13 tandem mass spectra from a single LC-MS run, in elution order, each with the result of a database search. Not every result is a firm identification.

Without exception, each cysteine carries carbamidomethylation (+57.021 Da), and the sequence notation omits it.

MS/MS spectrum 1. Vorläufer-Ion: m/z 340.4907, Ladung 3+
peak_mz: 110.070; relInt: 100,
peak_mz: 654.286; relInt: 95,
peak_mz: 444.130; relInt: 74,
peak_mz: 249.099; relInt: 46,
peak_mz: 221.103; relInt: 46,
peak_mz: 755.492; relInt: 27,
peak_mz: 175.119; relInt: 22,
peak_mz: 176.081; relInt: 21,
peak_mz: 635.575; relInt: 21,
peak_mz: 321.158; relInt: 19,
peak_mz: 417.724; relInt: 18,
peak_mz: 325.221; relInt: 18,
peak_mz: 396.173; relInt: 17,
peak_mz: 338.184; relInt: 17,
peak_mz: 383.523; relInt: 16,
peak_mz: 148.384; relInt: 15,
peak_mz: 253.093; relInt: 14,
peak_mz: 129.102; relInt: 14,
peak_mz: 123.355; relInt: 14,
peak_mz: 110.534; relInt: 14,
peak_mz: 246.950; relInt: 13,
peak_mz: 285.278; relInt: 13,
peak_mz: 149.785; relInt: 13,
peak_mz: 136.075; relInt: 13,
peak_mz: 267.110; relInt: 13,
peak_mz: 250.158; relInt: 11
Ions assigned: [(110.07, "imm. H"), (136.08, "imm. Y"), (175.12, "y(1)"), (249.10, "int EH-18"), (253.09, "int HD"), (267.11, "int EH"), (321.16, "y(2)-17"), (338.18, "y(2)"), (396.17, "y(6)^2"), (654.29, "y(5)")]
Peptide matches: {"VEHDSNYR": 0.85, "none of these": 0.15}

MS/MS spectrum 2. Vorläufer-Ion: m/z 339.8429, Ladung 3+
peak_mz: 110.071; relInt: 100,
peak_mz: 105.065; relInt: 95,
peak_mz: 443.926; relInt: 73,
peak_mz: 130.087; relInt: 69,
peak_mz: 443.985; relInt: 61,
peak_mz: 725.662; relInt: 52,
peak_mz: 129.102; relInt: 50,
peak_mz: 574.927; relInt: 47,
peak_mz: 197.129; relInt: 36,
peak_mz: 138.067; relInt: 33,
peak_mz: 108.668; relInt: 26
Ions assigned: nothing assigned
Peptide matches: none found

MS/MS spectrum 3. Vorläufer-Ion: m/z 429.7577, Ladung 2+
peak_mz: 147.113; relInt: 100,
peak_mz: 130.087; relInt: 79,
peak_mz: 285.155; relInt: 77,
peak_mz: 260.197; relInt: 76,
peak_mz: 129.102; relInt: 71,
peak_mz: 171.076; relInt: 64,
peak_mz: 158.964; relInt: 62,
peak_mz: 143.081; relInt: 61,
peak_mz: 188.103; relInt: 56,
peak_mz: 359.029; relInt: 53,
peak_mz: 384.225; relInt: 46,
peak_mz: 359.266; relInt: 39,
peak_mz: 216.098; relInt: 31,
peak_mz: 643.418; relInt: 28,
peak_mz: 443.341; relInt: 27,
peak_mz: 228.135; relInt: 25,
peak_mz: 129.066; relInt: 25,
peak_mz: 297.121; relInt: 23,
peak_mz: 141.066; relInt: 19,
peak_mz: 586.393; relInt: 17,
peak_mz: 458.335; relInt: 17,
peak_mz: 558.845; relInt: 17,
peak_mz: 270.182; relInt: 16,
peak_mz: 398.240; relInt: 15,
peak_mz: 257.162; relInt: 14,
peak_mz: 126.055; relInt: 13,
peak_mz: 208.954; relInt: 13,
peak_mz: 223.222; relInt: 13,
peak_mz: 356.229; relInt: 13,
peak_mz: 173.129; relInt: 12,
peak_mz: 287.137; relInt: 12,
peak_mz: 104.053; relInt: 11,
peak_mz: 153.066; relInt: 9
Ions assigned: [(129.10, "y(1)-18"), (130.09, "y(1)-17"), (147.11, "y(1)"), (188.10, "a(2)"), (216.10, "b(2)"), (228.14, "int GAV"), (260.20, "y(2)"), (270.18, "int AVV"), (285.16, "int GGAV"), (287.14, "int TGGA"), (359.27, "y(3)"), (458.34, "y(4)"), (586.39, "y(6)"), (643.42, "y(7)")]
Peptide matches: {"NTGGAVVIK": 0.95}

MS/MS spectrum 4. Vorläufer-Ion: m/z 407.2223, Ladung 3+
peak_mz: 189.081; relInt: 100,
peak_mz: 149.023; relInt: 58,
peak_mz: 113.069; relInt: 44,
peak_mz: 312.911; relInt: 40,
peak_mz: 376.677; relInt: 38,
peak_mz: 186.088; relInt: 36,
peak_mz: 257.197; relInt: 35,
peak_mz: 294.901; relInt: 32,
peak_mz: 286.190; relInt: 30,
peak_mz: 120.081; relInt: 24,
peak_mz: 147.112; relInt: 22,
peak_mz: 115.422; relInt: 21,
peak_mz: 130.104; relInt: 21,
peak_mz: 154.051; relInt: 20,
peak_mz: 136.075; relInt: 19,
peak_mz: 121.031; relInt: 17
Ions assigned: nothing assigned
Peptide matches: not identified

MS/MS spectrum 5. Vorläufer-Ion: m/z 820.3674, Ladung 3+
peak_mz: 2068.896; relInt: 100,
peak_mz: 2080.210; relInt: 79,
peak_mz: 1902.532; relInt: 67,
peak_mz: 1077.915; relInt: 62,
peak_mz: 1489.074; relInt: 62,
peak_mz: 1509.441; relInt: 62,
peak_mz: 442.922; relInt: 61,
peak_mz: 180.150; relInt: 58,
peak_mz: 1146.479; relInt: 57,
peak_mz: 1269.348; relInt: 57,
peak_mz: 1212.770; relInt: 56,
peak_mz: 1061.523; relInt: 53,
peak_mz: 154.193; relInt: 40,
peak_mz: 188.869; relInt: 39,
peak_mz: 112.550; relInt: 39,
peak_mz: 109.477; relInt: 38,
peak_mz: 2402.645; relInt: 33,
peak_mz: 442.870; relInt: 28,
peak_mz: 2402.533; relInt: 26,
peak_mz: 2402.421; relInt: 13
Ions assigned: nothing assigned
Peptide matches: unassigned

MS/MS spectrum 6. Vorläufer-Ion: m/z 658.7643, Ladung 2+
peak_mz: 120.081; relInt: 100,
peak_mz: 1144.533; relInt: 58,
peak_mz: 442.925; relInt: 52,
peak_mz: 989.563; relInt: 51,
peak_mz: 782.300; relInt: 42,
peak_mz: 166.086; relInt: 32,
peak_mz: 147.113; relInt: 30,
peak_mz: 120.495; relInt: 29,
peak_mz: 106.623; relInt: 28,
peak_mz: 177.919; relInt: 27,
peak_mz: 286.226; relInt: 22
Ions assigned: nothing assigned
Peptide matches: not identified

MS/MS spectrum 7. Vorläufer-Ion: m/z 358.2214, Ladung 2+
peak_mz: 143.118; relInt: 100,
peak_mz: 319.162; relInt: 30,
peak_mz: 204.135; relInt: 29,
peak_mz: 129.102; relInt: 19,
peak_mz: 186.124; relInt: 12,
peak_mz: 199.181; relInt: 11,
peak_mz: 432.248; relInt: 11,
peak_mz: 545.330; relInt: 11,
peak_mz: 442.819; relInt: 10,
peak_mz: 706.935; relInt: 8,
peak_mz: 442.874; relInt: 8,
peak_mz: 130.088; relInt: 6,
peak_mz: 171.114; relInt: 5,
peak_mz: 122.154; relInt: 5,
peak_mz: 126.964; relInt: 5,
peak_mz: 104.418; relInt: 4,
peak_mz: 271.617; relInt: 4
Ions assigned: [(129.10, "y(1)-18"), (130.09, "y(1)-17"), (143.12, "a(2)"), (171.11, "b(2)"), (186.12, "y(2)-18"), (204.14, "y(2)"), (319.16, "y(3)"), (432.25, "y(4)"), (545.33, "y(5)")]
Peptide matches: {"GILLDGK": 0.90}

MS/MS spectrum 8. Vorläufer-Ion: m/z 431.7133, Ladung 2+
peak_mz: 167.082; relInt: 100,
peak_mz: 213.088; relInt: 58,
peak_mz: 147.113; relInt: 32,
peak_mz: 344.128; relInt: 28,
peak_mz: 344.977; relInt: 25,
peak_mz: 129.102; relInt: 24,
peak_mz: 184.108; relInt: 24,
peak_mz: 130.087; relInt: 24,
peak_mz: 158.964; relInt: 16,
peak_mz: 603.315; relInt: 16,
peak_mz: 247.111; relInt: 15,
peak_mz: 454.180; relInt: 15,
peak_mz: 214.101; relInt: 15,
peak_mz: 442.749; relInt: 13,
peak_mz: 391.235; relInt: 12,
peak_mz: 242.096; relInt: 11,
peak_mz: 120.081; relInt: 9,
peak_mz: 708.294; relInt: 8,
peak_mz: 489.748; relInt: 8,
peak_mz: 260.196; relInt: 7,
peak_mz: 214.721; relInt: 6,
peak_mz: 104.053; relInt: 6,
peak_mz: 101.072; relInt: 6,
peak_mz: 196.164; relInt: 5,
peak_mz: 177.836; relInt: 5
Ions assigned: [(101.07, "a(1)"), (104.05, "imm. M"), (129.10, "y(1)-18"), (130.09, "y(1)-17"), (147.11, "y(1)"), (242.10, "b(2)-18"), (260.20, "y(2)"), (344.13, "int MPD"), (391.24, "y(3)"), (454.18, "b(4)-18"), (603.32, "y(5)")]
Peptide matches: {"QMPDMLK": 0.85, "none of these": 0.15}

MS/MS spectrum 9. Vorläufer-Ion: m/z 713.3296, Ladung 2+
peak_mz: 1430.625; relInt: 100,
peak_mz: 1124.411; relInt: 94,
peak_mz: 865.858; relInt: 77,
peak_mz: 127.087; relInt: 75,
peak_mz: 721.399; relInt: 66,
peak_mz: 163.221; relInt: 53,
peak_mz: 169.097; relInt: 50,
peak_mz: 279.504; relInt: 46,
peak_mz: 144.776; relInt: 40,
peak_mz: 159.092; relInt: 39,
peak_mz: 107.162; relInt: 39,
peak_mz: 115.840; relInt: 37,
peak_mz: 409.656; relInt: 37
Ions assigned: nothing assigned
Peptide matches: unidentified

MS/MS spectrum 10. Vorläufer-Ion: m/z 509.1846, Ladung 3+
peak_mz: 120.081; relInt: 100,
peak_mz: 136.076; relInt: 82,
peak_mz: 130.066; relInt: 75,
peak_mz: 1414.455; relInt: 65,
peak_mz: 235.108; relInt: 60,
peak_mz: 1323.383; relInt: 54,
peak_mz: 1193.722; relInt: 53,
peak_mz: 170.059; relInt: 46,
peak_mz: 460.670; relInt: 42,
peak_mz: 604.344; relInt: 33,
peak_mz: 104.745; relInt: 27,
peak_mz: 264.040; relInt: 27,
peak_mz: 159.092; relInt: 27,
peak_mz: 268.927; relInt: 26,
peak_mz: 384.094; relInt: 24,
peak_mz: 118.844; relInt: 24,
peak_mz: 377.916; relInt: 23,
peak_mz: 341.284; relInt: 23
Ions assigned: nothing assigned
Peptide matches: unassigned

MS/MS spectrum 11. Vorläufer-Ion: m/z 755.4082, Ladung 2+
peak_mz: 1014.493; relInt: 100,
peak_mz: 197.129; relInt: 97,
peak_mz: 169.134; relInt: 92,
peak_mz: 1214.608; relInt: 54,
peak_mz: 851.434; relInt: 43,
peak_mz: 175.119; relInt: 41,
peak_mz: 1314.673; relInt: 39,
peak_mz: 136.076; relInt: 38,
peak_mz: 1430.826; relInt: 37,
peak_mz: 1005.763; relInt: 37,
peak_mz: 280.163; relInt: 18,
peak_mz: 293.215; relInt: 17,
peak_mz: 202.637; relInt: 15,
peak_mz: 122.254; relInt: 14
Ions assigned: [(136.08, "imm. Y"), (169.13, "a(2)"), (175.12, "y(1)"), (197.13, "b(2)"), (851.43, "y(7)"), (1014.49, "y(8)"), (1214.61, "y(10)")]
Peptide matches: {"VPVTVYAVQYSQR": 0.90}

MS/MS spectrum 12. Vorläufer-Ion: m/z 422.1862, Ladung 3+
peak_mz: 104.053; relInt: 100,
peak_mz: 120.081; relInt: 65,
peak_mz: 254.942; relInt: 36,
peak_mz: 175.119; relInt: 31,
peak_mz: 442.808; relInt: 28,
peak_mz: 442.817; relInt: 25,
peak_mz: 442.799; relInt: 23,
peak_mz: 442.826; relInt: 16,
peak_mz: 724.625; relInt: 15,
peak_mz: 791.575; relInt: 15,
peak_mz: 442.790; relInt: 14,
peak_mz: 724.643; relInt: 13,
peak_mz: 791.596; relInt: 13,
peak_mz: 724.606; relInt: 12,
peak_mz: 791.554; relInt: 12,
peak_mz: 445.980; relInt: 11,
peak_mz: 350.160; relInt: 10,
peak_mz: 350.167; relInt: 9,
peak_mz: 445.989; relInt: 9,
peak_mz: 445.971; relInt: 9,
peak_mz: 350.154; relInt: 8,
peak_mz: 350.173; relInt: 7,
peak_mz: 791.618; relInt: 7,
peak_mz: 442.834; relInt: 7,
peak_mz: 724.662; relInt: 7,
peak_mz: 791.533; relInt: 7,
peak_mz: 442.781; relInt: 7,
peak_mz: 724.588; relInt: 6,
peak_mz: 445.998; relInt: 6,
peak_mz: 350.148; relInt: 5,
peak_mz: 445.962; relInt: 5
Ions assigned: nothing assigned
Peptide matches: unidentified

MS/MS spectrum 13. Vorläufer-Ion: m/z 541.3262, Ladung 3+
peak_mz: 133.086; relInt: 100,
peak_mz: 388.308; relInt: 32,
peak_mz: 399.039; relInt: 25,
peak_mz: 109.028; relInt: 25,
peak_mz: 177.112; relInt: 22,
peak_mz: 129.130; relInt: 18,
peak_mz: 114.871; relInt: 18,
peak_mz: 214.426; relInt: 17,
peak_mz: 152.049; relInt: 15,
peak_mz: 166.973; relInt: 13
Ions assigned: nothing assigned
Peptide matches: no peptide assigned

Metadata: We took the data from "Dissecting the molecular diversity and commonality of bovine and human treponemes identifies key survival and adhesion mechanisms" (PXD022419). Recorded for this sample: material: cell pellet. Cleaved with trypsin. Acquisition instrument: Q Exactive.